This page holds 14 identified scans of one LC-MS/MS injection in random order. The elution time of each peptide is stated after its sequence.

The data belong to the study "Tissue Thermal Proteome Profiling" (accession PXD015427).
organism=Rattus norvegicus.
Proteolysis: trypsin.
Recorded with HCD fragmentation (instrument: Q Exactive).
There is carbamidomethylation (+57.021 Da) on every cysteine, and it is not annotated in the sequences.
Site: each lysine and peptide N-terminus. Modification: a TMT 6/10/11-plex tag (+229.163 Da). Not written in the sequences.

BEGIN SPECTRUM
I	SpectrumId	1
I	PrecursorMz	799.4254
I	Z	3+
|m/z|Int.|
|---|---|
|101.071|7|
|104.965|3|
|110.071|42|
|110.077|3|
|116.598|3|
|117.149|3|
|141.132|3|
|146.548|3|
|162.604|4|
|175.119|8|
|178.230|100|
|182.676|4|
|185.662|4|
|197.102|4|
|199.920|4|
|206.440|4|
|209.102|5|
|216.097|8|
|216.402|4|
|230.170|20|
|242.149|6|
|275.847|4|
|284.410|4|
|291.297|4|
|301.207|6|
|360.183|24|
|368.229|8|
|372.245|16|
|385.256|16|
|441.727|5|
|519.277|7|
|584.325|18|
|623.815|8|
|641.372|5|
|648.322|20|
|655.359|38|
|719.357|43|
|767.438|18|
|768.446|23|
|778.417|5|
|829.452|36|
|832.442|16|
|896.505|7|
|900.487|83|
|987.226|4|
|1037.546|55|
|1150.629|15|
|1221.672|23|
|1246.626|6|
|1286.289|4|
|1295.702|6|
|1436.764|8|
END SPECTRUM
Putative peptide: AAM[+15.9949]EALQSQALHATSQQPLR
Assignment confidence: confident
Ion assignments: 900.487: y8 | 1037.546: y9 | 719.357: b5 | 110.071: imm(H) | 655.359: b5-CH4SO | 829.452: y7 | 768.446: b6-CH4SO | 1221.672: y11 | 230.170: intact tag | 648.322: b4 | 584.325: b4-CH4SO | 385.256: y3 | 372.245: b2 | 832.442: b6 | 1150.629: y10 | 368.229: y3-NH3 | 1436.764: y13 | 216.097: internal QS | 175.119: y1 | 896.505: b7-CH4SO | 101.071: imm(Q) | 519.277: b3 | 1246.626: b10 | 301.207: b1 | 242.149: internal LQ | 641.372: y5 | 209.102: internal HA
RT (min): 34.4

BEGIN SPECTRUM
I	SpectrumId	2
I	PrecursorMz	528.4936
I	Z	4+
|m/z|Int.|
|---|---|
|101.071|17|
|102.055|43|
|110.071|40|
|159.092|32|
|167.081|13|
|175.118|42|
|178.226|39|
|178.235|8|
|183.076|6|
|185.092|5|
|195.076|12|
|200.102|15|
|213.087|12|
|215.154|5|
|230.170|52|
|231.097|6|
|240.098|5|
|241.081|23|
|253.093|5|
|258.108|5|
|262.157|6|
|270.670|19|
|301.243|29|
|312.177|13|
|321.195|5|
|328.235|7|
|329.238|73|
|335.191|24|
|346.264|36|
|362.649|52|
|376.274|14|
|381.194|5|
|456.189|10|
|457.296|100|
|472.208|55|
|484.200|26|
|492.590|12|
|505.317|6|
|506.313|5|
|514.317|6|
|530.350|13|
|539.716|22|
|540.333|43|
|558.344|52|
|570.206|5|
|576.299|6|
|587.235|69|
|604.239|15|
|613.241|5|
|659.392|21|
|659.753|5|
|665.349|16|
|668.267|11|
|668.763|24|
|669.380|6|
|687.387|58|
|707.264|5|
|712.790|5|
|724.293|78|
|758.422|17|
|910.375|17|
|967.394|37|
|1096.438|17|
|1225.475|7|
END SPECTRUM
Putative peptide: VQTEAQEEGWHDCHR
Assignment confidence: confident
Ion assignments: 457.296: b2 | 724.293: y5 | 329.238: b1 | 587.235: y4 | 687.387: b4 | 472.208: y3 | 362.649: y5++ | 230.170: intact tag | 558.344: b3 | 102.055: imm(E) | 540.333: b3-H2O | 175.118: y1 | 110.071: imm(H) | 967.394: y7 | 159.092: imm(W) | 301.243: a1 | 484.200: y7++ | 668.763: y10-NH3++ | 539.716: y8-H2O++ | 659.392: a4 | 758.422: b5 | 910.375: y6 | 1096.438: y8 | 101.071: imm(Q) | 604.239: y9-H2O++ | 200.102: internal AQ | 530.350: a3 | 312.177: y2 | 213.087: internal TE-H2O | 668.267: y10-H2O++ | 1225.475: y9 | 669.380: b4-H2O | 231.097: internal TE | 570.206: y4-NH3 | 712.790: y11++ | 258.108: internal QE | 613.241: y9++ | 707.264: y5-NH3 | 253.093: internal HD | 240.098: internal QE-H2O
RT (min): 20.1

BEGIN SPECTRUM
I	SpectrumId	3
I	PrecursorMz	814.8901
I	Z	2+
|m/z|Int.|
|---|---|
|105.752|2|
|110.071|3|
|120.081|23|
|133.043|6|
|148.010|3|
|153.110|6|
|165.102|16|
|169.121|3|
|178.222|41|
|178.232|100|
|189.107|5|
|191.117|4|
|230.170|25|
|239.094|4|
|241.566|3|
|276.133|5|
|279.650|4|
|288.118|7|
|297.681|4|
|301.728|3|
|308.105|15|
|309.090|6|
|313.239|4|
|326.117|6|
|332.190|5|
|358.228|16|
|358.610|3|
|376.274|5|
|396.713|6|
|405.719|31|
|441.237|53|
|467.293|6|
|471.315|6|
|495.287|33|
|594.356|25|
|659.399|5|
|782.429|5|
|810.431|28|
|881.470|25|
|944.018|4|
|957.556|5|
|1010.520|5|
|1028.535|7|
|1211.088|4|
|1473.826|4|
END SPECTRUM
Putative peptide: QHVSEAFQFCF
Assignment confidence: confident
Ion assignments: 441.237: b6++ | 495.287: b2 | 405.719: b5++ | 810.431: b5 | 881.470: b6 | 594.356: b3 | 230.170: intact tag | 120.081: imm(F) | 358.228: b1 | 308.105: y2-H2O | 1028.535: b7 | 288.118: internal SEA | 396.713: b5-H2O++ | 467.293: a2 | 326.117: y2 | 133.043: imm(C(cam)) | 276.133: internal FQ | 1010.520: b7-H2O | 110.071: imm(H)
RT (min): 53.6

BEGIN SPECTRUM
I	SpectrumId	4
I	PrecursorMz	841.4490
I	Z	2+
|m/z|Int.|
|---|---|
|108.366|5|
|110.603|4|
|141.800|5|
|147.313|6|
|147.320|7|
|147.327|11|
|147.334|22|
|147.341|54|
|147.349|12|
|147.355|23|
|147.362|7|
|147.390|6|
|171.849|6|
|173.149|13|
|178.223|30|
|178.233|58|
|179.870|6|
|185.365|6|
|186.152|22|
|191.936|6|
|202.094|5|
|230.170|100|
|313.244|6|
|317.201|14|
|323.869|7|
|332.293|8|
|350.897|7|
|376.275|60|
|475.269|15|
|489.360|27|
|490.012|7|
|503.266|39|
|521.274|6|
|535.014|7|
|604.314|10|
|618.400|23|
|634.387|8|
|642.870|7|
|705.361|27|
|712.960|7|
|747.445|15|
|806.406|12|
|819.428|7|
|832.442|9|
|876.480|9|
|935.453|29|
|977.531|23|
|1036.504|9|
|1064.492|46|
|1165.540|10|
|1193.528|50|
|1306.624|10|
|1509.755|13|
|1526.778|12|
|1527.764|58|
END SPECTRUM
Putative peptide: SGETTTEEEIK
Assignment confidence: confident
Ion assignments: 230.170: intact tag | 376.275: y1 | 1193.528: b9 | 1064.492: b8 | 503.266: b3 | 935.453: b7 | 489.360: y2 | 705.361: b5 | 618.400: y3 | 977.531: y6 | 747.445: y4 | 475.269: a3 | 317.201: b1 | 806.406: b6 | 1306.624: b10 | 604.314: b4 | 1165.540: a9 | 832.442: p-H2O++ | 876.480: y5 | 1036.504: a8
RT (min): 26.0

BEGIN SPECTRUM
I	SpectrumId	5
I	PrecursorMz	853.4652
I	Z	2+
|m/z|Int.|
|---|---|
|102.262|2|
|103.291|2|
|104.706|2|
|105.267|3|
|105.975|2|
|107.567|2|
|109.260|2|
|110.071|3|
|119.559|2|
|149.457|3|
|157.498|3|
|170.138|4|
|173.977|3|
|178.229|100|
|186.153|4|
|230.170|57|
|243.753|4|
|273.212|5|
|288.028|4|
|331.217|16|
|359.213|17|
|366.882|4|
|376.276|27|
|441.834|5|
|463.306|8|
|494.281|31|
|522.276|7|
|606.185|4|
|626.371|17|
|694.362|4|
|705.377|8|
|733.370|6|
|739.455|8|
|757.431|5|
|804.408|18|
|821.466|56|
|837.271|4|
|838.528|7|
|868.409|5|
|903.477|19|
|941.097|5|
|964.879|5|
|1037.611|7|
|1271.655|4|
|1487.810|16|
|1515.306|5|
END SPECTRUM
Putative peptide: EYM[+15.9949]GAAVLYSK
Assignment confidence: confident
Ion assignments: 230.170: intact tag | 821.466: p-CH4SO++ | 494.281: a2 | 376.276: y1 | 903.477: b7-CH4SO | 804.408: b6-CH4SO | 626.371: y3 | 359.213: b1 | 331.217: a1 | 739.455: y4 | 463.306: y2 | 1037.611: y8 | 522.276: b2 | 838.528: y5 | 733.370: b5-CH4SO | 868.409: b6
RT (min): 41.1

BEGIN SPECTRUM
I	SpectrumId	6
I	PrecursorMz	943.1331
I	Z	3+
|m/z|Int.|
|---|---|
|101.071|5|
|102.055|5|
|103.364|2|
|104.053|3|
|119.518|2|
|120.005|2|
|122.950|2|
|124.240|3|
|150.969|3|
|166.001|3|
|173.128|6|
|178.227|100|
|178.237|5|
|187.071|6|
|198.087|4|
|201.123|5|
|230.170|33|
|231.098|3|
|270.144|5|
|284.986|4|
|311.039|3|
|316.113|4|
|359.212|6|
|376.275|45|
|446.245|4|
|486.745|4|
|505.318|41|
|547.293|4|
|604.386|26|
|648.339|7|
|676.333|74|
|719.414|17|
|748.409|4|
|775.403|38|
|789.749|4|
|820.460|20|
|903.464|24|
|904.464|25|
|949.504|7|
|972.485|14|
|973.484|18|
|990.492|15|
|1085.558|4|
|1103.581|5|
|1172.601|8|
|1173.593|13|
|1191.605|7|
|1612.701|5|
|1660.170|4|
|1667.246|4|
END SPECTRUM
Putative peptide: ESTEVQSLSLEEGEMETDVEK
Assignment confidence: confident
Ion assignments: 676.333: b4 | 376.275: y1 | 505.318: y2 | 775.403: b5 | 230.170: intact tag | 604.386: y3 | 904.464: b6 isotope | 903.464: b6 | 820.460: y5 | 719.414: y4 | 990.492: b7 | 972.485: b7-H2O | 1173.593: b9-NH3 | 1172.601: b9-H2O | 648.339: a4 | 949.504: y6 | 187.071: internal EG | 359.212: b1 | 173.128: internal SL-CO | 201.123: internal SL | 102.055: imm(E) | 1103.581: b8 | 101.071: imm(Q) | 1085.558: b8-H2O | 547.293: b3 | 316.113: internal EEG | 446.245: b2 | 104.053: imm(M) | 231.098: internal TE
RT (min): 47.1

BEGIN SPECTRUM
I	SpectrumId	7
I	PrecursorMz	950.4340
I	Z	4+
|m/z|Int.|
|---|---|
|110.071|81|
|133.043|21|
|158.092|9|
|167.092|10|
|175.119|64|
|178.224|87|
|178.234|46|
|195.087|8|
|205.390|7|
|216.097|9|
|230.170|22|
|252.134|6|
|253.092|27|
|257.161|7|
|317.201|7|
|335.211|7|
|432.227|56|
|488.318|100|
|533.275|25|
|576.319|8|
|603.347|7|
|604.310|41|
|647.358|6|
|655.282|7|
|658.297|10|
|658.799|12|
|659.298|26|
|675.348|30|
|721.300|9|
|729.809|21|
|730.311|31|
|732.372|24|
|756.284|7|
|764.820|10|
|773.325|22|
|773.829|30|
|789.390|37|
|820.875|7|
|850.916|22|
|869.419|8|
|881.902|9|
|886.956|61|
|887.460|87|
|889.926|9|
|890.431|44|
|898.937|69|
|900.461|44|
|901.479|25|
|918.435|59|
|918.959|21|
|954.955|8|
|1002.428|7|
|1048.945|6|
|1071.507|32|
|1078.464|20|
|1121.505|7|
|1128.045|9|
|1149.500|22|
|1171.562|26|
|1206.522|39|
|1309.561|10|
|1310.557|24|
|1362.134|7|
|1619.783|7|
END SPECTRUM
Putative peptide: SDTAAGGECAGHDSLSQEPPGCSNQRPAEDLTVR
Assignment confidence: confident
Ion assignments: 488.318: y4 | 110.071: imm(H) | 898.937: y16++ | 175.119: y1 | 918.435: b8 | 432.227: b2 | 890.431: y16-NH3++ | 604.310: b4 | 1206.522: b11 | 789.390: b7 | 730.311: b13++ isotope | 675.348: b5 | 773.829: b14++ isotope | 253.092: internal HD | 533.275: b3 | 732.372: b6 | 230.170: intact tag | 1149.500: b10 | 773.325: b14++ | 133.043: imm(C(cam)) | 729.809: b13++ | 1078.464: b9 | 167.092: internal GH-CO | 158.092: y1-NH3 | 216.097: internal SQ | 889.926: y16-H2O++ | 195.087: internal GH | 576.319: a4 | 603.347: y5 | 317.201: b1 | 257.161: y2-NH3 | 1121.505: a10 | 252.134: internal PPG | 647.358: a5
RT (min): 26.4

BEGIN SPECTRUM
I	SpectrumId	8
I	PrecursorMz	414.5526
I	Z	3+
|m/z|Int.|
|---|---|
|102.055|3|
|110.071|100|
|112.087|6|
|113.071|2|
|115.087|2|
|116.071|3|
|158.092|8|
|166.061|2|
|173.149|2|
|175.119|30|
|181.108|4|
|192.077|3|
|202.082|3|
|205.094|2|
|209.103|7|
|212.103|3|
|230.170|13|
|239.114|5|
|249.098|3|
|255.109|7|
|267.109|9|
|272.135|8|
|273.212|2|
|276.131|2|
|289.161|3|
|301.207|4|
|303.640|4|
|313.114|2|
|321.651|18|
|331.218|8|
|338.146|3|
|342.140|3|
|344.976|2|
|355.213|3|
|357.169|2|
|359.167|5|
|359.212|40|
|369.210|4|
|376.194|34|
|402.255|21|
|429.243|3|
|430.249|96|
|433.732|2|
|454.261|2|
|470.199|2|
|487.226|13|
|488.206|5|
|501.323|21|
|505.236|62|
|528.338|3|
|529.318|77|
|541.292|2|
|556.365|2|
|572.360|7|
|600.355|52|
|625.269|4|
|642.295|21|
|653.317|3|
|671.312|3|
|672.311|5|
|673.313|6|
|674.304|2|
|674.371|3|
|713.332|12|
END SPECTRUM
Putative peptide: EAVAHESNR
Assignment confidence: confident
Ion assignments: 110.071: imm(H) | 430.249: b2 | 529.318: b3 | 505.236: y4 | 600.355: b4 | 359.212: b1 | 376.194: y3 | 175.119: y1 | 642.295: y5 | 501.323: a3 | 402.255: a2 | 321.651: y5++ | 487.226: y4-H2O | 230.170: intact tag | 713.332: y6 | 267.109: internal HE | 158.092: y1-NH3 | 331.218: a1 | 272.135: y2-NH3 | 209.103: internal AH | 572.360: a4 | 112.087: imm(R-NH3) | 488.206: y4-NH3 | 239.114: internal HE-CO | 359.167: y3-NH3 | 625.269: y5-NH3 | 369.210: b5++ | 181.108: internal AH-CO | 289.161: y2 | 249.098: internal HE-H2O | 202.082: internal SN | 338.146: internal AHE | 102.055: imm(E) | 357.169: y6++ | 433.732: b6++
RT (min): 14.4

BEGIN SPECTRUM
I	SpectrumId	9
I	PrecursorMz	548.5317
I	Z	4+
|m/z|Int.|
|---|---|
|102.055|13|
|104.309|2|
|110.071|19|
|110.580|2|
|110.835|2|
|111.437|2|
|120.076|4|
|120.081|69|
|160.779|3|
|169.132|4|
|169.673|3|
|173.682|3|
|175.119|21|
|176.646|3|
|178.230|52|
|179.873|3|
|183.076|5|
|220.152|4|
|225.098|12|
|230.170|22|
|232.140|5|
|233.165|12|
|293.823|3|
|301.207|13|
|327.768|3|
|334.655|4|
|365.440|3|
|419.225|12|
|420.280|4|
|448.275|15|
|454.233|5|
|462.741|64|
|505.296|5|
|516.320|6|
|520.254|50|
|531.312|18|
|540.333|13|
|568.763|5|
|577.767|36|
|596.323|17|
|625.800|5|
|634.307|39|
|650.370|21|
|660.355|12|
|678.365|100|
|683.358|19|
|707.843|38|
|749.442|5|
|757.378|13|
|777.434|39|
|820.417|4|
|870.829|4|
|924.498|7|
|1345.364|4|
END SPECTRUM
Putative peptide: AFTEVFLDDSHSPANRR
Assignment confidence: confident
Ion assignments: 678.365: b4 | 120.081: imm(F) | 462.741: y8++ | 520.254: y9++ | 634.307: y11++ | 777.434: b5 | 707.843: y12++ | 577.767: y10++ | 230.170: intact tag | 175.119: y1 | 650.370: a4 | 683.358: y6-NH3 | 110.071: imm(H) | 531.312: b3-H2O | 596.323: y5-NH3 | 448.275: b2 | 102.055: imm(E) | 301.207: b1 | 757.378: y13++ | 225.098: internal SH | 660.355: b4-H2O | 419.225: y7++ | 924.498: b6 | 749.442: a5 | 625.800: y11-NH3++ | 568.763: y10-H2O++ | 820.417: y7-NH3 | 420.280: a2
RT (min): 43.1

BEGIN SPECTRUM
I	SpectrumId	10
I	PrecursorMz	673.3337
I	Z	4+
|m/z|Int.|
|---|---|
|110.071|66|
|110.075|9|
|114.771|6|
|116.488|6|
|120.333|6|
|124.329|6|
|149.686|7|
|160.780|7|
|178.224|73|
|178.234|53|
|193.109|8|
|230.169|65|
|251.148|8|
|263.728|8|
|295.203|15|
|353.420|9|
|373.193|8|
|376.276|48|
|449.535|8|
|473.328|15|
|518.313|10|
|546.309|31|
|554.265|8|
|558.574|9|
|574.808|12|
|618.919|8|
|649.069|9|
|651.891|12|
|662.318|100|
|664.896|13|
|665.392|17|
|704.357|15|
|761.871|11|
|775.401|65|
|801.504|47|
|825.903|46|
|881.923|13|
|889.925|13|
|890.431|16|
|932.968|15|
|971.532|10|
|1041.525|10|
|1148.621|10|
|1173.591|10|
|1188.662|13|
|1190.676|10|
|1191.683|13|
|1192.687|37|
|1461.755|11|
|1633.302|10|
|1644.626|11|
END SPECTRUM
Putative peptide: ETSDLHQQDCVAETEEGRK
Assignment confidence: confident
Ion assignments: 662.318: b4 | 110.071: imm(H) | 230.169: intact tag | 775.401: b5 | 376.276: y1 | 825.903: y12++ | 890.431: y13++ isotope | 295.203: y3++ | 704.357: y10++ | 889.925: y13++ | 574.808: y8++ | 761.871: y11++
RT (min): 21.5

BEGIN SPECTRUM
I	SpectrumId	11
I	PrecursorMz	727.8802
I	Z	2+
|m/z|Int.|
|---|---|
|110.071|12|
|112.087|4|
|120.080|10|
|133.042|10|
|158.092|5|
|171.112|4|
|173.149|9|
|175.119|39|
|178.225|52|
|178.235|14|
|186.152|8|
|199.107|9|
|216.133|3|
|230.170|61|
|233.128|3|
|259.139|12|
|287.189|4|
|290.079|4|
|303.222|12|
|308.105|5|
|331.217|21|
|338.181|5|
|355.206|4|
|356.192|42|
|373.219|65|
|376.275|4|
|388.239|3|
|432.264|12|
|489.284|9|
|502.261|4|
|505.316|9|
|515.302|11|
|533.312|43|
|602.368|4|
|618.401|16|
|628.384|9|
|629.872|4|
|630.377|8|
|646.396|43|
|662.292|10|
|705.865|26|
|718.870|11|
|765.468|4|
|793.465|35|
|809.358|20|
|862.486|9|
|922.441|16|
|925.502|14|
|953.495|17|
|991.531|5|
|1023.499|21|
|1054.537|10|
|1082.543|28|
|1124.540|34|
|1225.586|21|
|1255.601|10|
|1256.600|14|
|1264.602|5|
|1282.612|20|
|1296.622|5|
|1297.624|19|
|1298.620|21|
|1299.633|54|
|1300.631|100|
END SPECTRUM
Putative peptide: TTTIFCEPTR
Assignment confidence: confident
Ion assignments: 373.219: y3 | 230.170: intact tag | 646.396: b4 | 533.312: b3 | 356.192: y3-NH3 | 175.119: y1 | 793.465: b5 | 1124.540: y9 | 1082.543: b7 | 331.217: b1 | 1023.499: y8 | 809.358: y6 | 953.495: b6 | 922.441: y7 | 618.401: a4 | 925.502: a6 | 432.264: b2 | 303.222: a1 | 259.139: y2-NH3 | 718.870: p-H2O++ | 515.302: b3-H2O | 1054.537: a7 | 133.042: imm(C(cam)) | 120.080: imm(F) | 662.292: y5 | 199.107: internal PT | 505.316: a3 | 628.384: b4-H2O | 158.092: y1-NH3 | 308.105: internal FC | 171.112: internal PT-CO | 112.087: imm(R-NH3) | 355.206: y3-H2O | 502.261: y4 | 290.079: internal CE | 765.468: a5
RT (min): 36.8

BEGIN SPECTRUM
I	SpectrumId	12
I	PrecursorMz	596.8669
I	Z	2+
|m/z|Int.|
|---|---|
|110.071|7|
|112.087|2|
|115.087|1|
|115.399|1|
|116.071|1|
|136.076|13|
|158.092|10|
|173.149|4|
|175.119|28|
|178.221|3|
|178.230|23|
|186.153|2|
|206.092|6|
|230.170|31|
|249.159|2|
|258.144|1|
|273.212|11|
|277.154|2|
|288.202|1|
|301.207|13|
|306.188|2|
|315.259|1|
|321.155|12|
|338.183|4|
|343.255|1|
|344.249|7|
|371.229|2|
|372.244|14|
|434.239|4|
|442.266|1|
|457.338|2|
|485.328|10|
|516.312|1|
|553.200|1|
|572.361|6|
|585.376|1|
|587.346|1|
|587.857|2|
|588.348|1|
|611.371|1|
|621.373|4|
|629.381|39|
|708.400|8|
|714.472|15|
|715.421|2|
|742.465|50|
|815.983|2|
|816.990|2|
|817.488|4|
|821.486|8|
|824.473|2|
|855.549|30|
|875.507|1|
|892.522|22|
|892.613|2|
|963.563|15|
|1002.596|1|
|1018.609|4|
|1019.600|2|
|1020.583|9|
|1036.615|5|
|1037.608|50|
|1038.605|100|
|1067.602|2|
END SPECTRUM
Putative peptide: AALSGLLYR
Assignment confidence: confident
Ion assignments: 742.465: b6 | 629.381: b5 | 230.170: intact tag | 855.549: b7 | 175.119: y1 | 892.522: y8 | 714.472: a6 | 372.244: b2 | 136.076: imm(Y) | 301.207: b1 | 321.155: y2-NH3 | 273.212: a1 | 485.328: b3 | 158.092: y1-NH3 | 708.400: y6 | 821.486: y7 | 344.249: a2 | 572.361: b4 | 338.183: y2 | 434.239: y3-NH3 | 621.373: y5 | 1018.609: b8 | 587.857: p-H2O++ | 371.229: internal LSGL | 277.154: internal LY | 112.087: imm(R-NH3) | 249.159: internal LY-CO | 457.338: a3 | 611.371: b5-H2O | 258.144: internal LSG | 588.348: p-NH3++
RT (min): 49.2

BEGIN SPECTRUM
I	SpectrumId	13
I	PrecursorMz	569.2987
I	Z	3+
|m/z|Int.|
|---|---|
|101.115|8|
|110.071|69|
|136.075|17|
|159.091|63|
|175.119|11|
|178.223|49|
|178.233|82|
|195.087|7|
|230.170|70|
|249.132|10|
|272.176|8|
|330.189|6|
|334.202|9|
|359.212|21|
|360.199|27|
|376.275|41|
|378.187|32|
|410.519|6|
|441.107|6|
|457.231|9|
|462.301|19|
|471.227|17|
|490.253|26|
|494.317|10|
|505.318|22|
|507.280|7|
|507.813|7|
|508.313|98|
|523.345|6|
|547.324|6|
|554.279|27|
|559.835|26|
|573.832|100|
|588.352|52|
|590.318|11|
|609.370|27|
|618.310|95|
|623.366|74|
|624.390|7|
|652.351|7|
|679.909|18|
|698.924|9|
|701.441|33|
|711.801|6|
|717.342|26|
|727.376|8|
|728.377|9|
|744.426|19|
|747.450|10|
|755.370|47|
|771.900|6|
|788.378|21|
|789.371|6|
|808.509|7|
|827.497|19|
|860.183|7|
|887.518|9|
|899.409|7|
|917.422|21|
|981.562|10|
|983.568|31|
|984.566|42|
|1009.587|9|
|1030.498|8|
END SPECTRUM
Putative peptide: EMQHWIM[+15.9949]EK
Assignment confidence: confident
Ion assignments: 618.310: b3 | 230.170: intact tag | 110.071: imm(H) | 159.091: imm(W) | 588.352: y3-CH4SO | 755.370: b4 | 376.275: y1 | 701.441: y4-CH4SO | 378.187: b4++ | 490.253: b2 | 505.318: y2 | 359.212: b1 | 471.227: b5++ | 590.318: a3 | 887.518: y5-CH4SO | 727.376: a4 | 652.351: y3
RT (min): 36.7

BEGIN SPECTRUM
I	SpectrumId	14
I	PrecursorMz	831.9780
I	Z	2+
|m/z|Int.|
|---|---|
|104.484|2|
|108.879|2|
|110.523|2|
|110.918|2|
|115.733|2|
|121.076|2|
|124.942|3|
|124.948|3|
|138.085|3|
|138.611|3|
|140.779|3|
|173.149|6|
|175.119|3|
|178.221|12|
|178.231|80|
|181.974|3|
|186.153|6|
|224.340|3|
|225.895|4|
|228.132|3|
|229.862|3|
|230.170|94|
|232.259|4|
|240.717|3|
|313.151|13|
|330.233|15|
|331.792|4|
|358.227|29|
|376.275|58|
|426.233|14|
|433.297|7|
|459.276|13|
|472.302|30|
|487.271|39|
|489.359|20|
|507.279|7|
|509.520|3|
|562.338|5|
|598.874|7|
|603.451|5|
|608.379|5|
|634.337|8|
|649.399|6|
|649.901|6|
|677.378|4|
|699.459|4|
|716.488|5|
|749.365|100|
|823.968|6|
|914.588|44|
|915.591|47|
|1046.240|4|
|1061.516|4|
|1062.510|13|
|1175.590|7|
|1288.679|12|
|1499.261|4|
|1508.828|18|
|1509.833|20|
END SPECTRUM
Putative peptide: QEFDPTNLIK
Assignment confidence: confident
Ion assignments: 749.365: b4 | 230.170: intact tag | 376.275: y1 | 915.591: y6 isotope | 914.588: y6 | 487.271: b2 | 358.227: b1 | 489.359: y2 | 330.233: a1 | 426.233: internal PTNL | 313.151: internal PTN | 459.276: a2 | 1288.679: y9-NH3 | 634.337: b3 | 716.488: y4 | 1061.516: b7 | 699.459: y4-NH3 | 228.132: internal NL
RT (min): 52.0